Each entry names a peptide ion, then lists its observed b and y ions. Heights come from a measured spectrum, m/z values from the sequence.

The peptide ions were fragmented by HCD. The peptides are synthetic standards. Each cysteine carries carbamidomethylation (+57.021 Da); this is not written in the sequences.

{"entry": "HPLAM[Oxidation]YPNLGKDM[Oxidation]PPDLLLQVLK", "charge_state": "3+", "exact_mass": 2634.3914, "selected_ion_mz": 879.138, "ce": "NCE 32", "m_z": [147.113, 235.119, 260.197, 348.203, 359.265, 487.324, 519.832, 568.358, 600.408, 677.335, 729.339, 750.852, 799.379, 826.576, 940.435, 954.037, 1018.503, 1035.569, 1038.656, 1053.519, 1075.045, 1110.540, 1135.708, 1144.605, 1201.147, 1249.673, 1397.771], "intensity": [24, 100, 26, 9, 22, 13, 11, 38, 11, 29, 21, 23, 8, 18, 13, 18, 21, 13, 21, 15, 13, 12, 91, 9, 12, 13, 9], "annotation": ["y1", "b2", "y2", "b3", "y3", "y4", "y9++", "y10++", "y5", "b12++", "b6", "b13++", "b14++", "y7", "b8", "y17++", "b18++", "y18++", "y9", "b9", "b19++", "b10", "y10", "y20++", "y21++", "y22++", "y12"]}

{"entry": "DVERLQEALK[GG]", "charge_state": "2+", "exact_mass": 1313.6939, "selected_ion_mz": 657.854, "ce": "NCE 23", "m_z": [215.103, 261.156, 374.240, 435.719, 445.277, 471.238, 500.246, 527.780, 550.807, 574.320, 600.341, 613.330, 702.378, 741.389, 815.462, 870.432, 941.469, 971.563, 1054.553, 1100.606], "intensity": [2, 91, 32, 1, 18, 3, 4, 2, 3, 13, 2, 7, 4, 18, 3, 21, 38, 2, 100, 2], "annotation": ["b2", "y1", "y2", "b7++", "y3", "b8++", "b4", "b9++", "y8++", "y4", "y9++", "b5", "y5", "b6", "y6", "b7", "b8", "y7", "b9", "y8"]}

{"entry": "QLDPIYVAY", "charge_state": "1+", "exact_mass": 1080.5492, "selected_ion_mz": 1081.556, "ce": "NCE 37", "m_z": [182.081, 242.150, 253.118, 357.177, 454.230, 567.314, 730.377], "intensity": [15, 53, 24, 100, 36, 18, 13], "annotation": ["y1", "b2", "y2", "b3", "b4", "b5", "b6"]}

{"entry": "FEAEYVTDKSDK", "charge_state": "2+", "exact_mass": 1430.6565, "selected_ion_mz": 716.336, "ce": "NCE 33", "m_z": [147.113, 262.140, 277.118, 348.155, 349.172, 477.198, 477.267, 478.240, 542.761, 578.280, 592.294, 640.261, 642.801, 693.341, 739.330, 792.410, 955.473, 1084.516, 1155.553, 1284.595, 1285.558], "intensity": [8, 6, 100, 37, 21, 13, 29, 6, 4, 18, 17, 4, 6, 63, 1, 45, 58, 26, 59, 6, 6], "annotation": ["y1", "y2", "b2", "b3", "y3", "b4", "y4", "y8++", "y9++", "y10++", "y5", "b5", "y11++", "y6", "b6", "y7", "y8", "y9", "y10", "y11", "b11"]}

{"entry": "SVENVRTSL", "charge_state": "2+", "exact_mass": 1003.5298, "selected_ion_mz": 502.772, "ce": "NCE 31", "m_z": [132.102, 187.108, 219.134, 316.150, 476.283, 575.351, 685.363, 689.394, 818.437, 873.442, 917.505], "intensity": [6, 24, 4, 3, 12, 8, 2, 30, 100, 2, 2], "annotation": ["y1", "b2", "y2", "b3", "y4", "y5", "b6", "y6", "y7", "b8", "y8"]}

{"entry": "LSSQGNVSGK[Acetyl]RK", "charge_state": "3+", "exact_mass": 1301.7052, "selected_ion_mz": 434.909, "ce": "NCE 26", "m_z": [147.113, 201.123, 309.190, 415.746, 444.257, 508.286, 530.341, 551.802, 595.318, 617.373, 716.441, 830.484, 887.506], "intensity": [2, 10, 2, 2, 19, 11, 5, 68, 100, 13, 3, 2, 7], "annotation": ["y1", "b2", "y5++", "y7++", "y8++", "y9++", "y4", "y10++", "y11++", "y5", "y6", "y7", "y8"]}

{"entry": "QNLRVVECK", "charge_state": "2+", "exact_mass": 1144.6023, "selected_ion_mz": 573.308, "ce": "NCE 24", "m_z": [147.113, 243.109, 307.143, 436.186, 500.256, 512.294, 535.254, 611.362, 634.323, 710.431, 790.424, 839.473, 903.508, 999.504], "intensity": [19, 6, 100, 15, 11, 4, 6, 4, 4, 23, 4, 96, 4, 23], "annotation": ["y1", "b2", "y2", "y3", "b8++", "b4", "y4", "b5", "y5", "b6", "y6", "b7", "y7", "b8"]}